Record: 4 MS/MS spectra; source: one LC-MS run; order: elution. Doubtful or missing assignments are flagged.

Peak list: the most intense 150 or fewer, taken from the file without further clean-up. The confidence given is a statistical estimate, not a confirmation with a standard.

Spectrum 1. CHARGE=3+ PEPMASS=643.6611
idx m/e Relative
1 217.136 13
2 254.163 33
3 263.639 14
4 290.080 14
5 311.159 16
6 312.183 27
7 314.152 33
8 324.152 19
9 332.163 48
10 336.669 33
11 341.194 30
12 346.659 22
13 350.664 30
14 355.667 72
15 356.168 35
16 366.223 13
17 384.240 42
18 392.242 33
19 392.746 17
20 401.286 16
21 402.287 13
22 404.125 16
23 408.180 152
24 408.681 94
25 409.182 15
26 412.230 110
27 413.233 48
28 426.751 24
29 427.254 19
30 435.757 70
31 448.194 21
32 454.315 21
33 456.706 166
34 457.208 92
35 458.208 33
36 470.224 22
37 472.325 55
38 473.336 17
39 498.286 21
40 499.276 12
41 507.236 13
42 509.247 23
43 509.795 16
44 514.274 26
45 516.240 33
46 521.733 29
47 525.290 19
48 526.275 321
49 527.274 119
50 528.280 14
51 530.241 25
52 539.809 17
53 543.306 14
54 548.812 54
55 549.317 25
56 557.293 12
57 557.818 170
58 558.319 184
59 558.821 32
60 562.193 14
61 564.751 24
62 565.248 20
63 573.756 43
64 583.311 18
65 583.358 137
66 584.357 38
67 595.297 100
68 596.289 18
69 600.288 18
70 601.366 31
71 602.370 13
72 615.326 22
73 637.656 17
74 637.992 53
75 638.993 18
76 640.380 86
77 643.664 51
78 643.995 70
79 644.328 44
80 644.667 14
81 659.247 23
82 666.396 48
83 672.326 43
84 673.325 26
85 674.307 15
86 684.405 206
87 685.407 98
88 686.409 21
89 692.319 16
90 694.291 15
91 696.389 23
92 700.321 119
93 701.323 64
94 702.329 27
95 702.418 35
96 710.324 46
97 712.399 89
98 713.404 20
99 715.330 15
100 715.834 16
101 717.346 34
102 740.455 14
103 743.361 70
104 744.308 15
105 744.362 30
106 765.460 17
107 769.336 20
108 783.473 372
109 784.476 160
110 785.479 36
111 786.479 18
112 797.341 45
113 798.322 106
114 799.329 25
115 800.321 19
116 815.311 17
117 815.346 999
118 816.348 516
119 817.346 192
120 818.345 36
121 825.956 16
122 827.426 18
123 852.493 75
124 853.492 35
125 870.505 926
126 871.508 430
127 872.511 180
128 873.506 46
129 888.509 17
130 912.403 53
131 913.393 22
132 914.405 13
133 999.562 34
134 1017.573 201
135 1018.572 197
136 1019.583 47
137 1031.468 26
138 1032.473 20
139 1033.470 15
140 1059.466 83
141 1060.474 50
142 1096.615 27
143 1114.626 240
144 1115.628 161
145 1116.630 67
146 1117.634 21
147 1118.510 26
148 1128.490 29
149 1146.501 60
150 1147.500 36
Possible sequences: unknown

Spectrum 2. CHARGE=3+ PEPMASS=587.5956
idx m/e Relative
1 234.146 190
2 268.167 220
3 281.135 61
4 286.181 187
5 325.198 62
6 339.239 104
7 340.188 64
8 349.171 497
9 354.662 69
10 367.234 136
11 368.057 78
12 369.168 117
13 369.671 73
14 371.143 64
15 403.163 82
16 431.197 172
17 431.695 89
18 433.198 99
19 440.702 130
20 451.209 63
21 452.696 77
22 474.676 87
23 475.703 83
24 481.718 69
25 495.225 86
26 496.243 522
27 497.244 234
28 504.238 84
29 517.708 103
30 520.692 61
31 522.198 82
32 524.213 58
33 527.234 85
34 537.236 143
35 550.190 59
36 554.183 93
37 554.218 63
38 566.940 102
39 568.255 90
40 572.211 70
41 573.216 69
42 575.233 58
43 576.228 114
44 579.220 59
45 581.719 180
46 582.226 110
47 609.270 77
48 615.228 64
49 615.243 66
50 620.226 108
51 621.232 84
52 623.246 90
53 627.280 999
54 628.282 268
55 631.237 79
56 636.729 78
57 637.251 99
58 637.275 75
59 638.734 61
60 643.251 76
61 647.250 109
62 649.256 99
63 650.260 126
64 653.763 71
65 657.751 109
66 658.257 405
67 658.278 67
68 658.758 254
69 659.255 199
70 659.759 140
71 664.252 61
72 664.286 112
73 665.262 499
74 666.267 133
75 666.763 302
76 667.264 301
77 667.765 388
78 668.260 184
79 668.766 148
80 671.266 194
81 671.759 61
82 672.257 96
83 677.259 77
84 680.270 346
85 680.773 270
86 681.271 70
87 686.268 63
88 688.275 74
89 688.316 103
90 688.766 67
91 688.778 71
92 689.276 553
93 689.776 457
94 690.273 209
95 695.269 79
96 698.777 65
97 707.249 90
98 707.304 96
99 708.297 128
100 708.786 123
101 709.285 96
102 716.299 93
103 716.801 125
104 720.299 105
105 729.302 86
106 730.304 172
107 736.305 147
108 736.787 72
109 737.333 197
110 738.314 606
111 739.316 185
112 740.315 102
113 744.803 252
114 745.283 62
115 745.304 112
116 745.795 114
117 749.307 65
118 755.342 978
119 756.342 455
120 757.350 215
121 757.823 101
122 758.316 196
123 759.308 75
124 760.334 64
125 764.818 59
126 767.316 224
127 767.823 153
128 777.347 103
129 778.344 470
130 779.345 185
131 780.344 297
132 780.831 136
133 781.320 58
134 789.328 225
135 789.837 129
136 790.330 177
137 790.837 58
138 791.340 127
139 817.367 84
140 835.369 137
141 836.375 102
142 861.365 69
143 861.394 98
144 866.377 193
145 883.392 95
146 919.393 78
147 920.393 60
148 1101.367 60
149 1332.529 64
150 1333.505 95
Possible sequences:
1. ALTVPELTQQMFDSK, carrying an iron(III) ion in place of three protons (+52.911 Da) at an undetermined site (0.90)
Assigned peaks: y2 234.15; y3 349.17; y4 496.24; y5 627.28; y6 755.34; y7 883.39; y11 2+ 688.77; y12 2+ 738.31; b3 286.18; b6 664.25; b7 777.35; y5-H2O 609.27; y6-H2O 737.33; y6-H2O 2+ 369.17; y7-NH3 866.38; y7-H2O 2+ 433.20; y10-H2O 2+ 631.24; y11-NH3 2+ 680.27; y12-H2O 2+ 729.30; b3-H2O 268.17; b4-H2O 367.23; y6-H2O 2+ 13C 369.67; y4 13C 497.24; y5 13C 628.28; y11-NH3 2+ 13C 680.77; y11-NH3 2+ 13C2 681.27; y6 13C 756.34; y6 13C2 757.35

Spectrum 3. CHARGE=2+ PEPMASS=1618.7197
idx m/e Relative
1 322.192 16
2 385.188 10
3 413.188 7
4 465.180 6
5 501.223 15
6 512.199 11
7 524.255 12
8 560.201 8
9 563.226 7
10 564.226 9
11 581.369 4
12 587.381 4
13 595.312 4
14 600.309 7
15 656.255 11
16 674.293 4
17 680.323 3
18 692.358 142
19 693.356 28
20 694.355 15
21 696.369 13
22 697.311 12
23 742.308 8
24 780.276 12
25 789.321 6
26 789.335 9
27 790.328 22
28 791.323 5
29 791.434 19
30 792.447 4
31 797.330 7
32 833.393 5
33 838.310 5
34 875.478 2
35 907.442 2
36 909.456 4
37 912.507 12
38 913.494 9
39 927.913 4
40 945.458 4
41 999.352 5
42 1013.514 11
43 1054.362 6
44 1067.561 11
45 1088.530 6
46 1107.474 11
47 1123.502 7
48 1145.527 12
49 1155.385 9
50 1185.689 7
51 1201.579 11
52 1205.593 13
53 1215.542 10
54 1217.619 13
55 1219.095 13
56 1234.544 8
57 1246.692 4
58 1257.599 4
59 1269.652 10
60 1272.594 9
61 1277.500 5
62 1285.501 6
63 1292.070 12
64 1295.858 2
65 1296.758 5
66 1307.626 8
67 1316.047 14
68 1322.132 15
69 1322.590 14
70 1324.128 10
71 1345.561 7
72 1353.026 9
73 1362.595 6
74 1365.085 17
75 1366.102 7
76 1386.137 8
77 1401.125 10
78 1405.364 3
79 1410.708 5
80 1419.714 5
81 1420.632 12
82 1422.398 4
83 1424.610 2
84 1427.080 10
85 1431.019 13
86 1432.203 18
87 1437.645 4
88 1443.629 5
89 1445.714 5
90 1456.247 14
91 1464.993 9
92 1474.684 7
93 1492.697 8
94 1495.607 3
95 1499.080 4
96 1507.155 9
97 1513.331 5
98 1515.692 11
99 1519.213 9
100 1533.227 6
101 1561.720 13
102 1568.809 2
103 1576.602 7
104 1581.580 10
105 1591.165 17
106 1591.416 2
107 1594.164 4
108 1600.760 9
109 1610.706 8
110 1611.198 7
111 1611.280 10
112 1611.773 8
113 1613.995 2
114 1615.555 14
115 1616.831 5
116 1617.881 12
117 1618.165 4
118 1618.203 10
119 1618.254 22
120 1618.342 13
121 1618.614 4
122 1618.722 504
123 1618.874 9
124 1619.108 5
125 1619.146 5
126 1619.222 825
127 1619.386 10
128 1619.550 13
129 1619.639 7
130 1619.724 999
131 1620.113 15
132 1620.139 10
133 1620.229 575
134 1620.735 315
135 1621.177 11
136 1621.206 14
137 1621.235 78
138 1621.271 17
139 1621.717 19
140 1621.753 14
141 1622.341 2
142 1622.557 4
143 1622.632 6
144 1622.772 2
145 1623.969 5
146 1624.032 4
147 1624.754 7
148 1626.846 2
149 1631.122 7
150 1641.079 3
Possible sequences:
1. PEWNFDGSSTLQSEGSNSDMYLVPAAMFR (0.90)
Assigned peaks: y2 322.19; y4 524.26; y5 595.31; y6 692.36; y7 791.43; y9 1067.56; b3 413.19; b5 674.29; b6 789.32; b11 1234.54; b12 1362.60; y23-H2O 2+ 1215.54; b12-NH3 1345.56; a3 385.19; parent 2+ 1618.72; internal WNFD 563.23; y6 13C 693.36; y6 13C2 694.36

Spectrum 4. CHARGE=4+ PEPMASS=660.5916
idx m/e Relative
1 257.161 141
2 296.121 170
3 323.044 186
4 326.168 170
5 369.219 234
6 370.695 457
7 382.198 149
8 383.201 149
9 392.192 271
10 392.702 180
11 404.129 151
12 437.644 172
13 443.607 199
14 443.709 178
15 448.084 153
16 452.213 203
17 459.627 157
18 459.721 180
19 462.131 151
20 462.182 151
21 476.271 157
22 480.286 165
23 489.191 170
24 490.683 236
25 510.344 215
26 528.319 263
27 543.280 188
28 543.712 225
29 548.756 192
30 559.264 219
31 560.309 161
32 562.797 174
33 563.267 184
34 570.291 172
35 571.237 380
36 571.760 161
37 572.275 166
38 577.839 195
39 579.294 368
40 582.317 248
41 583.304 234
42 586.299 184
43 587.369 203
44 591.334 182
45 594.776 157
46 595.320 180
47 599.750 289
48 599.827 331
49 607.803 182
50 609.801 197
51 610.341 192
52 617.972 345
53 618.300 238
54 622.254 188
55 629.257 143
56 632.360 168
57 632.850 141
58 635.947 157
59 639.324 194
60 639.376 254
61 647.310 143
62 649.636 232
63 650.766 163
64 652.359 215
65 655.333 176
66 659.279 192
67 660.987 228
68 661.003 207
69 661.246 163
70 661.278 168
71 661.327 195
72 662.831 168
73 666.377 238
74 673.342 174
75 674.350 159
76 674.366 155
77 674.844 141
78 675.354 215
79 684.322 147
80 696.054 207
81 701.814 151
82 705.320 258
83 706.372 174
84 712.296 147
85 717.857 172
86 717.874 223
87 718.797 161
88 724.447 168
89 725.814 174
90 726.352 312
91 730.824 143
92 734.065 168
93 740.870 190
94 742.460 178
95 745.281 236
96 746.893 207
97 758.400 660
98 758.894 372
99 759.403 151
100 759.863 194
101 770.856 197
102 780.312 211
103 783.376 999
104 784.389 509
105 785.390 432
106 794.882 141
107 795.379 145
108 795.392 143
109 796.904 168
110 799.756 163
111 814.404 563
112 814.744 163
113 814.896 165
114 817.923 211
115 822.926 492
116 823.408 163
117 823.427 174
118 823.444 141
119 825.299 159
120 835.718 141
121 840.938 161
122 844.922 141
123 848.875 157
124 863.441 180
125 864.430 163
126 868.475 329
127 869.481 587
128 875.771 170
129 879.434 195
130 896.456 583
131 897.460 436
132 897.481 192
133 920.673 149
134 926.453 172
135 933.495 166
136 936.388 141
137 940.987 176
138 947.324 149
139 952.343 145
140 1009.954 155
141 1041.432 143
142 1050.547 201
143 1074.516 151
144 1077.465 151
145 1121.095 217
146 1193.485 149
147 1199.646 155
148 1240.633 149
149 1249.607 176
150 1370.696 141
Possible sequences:
1. VIHDNFGIVEGLM(+15.99)T(+27.99)TVHAITATQK (0.15)
2. VIHDNFGIVEGLM(+15.99)TT(+27.99)VHAITATQK (0.15)
Assigned peaks, taking the likeliest candidate: y8 869.48; y11 2+ 599.83; y12 2+ 673.34; y14 2+ 758.40; y15 2+ 822.93; b5 579.29; b6 726.35; b7 783.38; b7 2+ 392.19; b8 896.46; b10 2+ 562.80; y2-H2O 257.16; y9-NH3 2+ 476.27; y15-NH3 2+ 814.40; y16-H2O 2+ 863.44; b8-NH3 879.43; b12-NH3 2+ 639.32; y15 2+ 13C 823.43; b8 13C 897.46

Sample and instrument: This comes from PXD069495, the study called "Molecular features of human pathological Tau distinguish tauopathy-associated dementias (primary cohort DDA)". This sample is of Homo sapiens origin. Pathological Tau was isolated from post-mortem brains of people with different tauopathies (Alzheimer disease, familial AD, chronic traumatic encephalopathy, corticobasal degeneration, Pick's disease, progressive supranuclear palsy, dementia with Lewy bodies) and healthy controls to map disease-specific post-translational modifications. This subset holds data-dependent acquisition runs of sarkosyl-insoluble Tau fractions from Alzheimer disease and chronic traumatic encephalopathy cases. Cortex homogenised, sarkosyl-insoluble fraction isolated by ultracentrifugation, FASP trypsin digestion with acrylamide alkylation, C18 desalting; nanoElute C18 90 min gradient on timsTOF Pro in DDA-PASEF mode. Experimental condition: material: cerebral cortex; clinical group: chronic traumatic encephalopathy; extract: sarkosyl-insoluble fraction. Enzymatic digestion was performed using trypsin. These spectra were measured on timsTOF Pro.